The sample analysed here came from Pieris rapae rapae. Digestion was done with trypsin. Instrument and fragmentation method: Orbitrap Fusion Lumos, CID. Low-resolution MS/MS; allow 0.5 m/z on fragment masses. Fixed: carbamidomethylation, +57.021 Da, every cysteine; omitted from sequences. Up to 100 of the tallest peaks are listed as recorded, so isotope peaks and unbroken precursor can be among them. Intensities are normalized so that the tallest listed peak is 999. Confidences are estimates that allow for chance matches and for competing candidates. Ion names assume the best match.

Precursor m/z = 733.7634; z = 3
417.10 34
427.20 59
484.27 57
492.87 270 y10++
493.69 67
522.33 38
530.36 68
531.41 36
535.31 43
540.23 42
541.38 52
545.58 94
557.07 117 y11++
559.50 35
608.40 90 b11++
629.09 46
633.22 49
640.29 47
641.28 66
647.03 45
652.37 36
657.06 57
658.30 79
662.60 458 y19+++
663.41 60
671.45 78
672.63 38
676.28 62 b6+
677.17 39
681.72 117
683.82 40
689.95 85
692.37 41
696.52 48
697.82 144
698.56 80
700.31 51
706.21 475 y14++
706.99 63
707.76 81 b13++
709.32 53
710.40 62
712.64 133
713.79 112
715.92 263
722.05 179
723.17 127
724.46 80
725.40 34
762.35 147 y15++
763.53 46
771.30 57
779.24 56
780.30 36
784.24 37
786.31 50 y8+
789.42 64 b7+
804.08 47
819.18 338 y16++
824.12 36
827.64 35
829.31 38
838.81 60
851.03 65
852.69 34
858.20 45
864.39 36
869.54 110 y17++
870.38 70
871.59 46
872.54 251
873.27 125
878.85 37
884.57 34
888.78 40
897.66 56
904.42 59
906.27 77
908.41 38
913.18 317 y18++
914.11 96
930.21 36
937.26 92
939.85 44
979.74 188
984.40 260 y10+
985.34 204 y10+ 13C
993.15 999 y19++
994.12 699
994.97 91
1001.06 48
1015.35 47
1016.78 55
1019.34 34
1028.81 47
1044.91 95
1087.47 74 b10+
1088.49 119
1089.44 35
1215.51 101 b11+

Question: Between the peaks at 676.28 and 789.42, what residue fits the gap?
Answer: A gap of 113.14 fits leucine or isoleucine (L/I), residue mass 113.08.

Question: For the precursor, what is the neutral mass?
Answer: With 1.00728 as the proton mass, (m/z − 1.00728) × 3 = 2198.268 Da.

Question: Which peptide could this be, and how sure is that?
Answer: {"TLCSTLLGQIKPTAAALSLIK": "99%"}

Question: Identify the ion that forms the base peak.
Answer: m/z 993.15 = y19++; the last 19 residues (CSTLLGQIKPTAAALSLIK), charge 2+.